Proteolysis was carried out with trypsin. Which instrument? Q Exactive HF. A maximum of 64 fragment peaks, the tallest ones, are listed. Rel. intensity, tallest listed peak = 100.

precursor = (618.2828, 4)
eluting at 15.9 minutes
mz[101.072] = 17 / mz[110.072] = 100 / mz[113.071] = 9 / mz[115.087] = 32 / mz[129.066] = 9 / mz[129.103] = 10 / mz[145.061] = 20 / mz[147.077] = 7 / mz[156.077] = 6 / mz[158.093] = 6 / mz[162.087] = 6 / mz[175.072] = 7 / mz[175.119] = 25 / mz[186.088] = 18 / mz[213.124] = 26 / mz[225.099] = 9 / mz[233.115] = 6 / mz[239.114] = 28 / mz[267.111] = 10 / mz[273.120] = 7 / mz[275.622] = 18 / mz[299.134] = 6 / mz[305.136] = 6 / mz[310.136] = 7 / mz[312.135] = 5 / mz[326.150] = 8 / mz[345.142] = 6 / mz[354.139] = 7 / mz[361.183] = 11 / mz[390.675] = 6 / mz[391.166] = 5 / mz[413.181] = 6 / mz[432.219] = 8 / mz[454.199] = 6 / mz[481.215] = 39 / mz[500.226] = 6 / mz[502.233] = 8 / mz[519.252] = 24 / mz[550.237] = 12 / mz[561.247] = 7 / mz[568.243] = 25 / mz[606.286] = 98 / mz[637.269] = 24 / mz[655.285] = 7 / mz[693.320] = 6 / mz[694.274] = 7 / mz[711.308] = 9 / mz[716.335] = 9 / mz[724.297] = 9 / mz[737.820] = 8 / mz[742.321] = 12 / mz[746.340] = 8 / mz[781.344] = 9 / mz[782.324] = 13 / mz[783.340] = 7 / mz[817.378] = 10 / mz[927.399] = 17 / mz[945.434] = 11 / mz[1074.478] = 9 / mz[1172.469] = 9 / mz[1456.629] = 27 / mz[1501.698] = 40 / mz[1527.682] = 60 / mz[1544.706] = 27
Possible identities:
1. HTQNSSSGQAASSHEQARSSAGER (highly likely, 90%)
Molecular formula: C94H152N38O41 | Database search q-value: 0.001 | Observed mass: 2469.102 Da
Peak annotations:
immonium Q: 101.072
immonium H: 110.072
int AG: 129.066
int SG: 145.061
int SS-28: 147.077
y1-17: 158.093
int SS: 175.072
y1: 175.119
int GQ: 186.088
int SH: 225.099
b2: 239.114
int HE: 267.111
int SGQ: 273.120
b5-18^2: 275.622
int SAGE: 345.142
int SHE: 354.139
y3: 361.183
b8-18^2: 391.166
y4: 432.219
b4: 481.215
y5-17: 502.233
y5: 519.252
b5-18: 550.237
b5: 568.243
y6: 606.286
b6-18: 637.269
b6: 655.285
b7-18: 724.297
b7: 742.321
b9: 927.399